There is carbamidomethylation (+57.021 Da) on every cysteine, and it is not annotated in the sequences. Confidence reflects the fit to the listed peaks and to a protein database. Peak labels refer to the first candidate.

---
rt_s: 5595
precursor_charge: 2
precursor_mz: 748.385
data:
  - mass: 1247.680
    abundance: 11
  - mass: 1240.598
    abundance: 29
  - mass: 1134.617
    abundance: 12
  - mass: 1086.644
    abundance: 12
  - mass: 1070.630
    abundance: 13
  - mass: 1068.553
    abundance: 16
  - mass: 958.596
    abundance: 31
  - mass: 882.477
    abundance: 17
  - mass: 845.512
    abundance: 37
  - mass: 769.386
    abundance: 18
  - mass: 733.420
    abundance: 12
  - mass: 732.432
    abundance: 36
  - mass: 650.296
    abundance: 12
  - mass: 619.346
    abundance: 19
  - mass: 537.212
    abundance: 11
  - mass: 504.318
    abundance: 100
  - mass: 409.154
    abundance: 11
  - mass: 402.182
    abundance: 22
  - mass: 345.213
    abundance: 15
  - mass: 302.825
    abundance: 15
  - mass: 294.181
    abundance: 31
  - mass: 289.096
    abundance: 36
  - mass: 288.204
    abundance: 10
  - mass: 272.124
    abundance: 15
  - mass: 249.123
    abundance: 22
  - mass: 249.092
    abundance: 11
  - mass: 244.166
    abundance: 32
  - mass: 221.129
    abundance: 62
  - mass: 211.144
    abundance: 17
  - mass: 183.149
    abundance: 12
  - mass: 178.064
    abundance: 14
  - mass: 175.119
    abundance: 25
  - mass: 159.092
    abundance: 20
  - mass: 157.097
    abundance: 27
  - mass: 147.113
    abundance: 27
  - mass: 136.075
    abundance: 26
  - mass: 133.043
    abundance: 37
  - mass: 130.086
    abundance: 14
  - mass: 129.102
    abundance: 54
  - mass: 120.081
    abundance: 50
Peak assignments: 129.102 [a2], 120.081 [immonium F], 244.166 [y2], 1240.598 [y10], 157.097 [b2], 147.113 [y1], 136.075 [immonium Y], 159.092 [immonium W], 769.386 [y6], 882.477 [y7], 1068.553 [y8], 272.124 [internal VGD], 345.213 [y3], 130.086 [y1-NH3]
Potential peptides:
1) GVVGDWINYFTPK: almost certain
Modified residues: none
Order not shown by the fragments: G1-V2, G4-D5, N8-F10
Likely co-fragmented peptide: TFCQLILDPIFK, charge 2, m/z 747.90; its peaks: 249.123 [b2], 294.181 [y2], 409.154 [b3], 504.318 [y4], 537.212 [b4], 619.346 [y5], 650.296 [b5], 732.432 [y6], 845.512 [y7], 958.596 [y8]

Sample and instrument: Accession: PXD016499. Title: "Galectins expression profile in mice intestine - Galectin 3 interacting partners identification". Biological source: Mus musculus. Sample details: strain: C57BL/6; material: jejunum enterocytes. The digestion used trypsin. Dissociation method: HCD.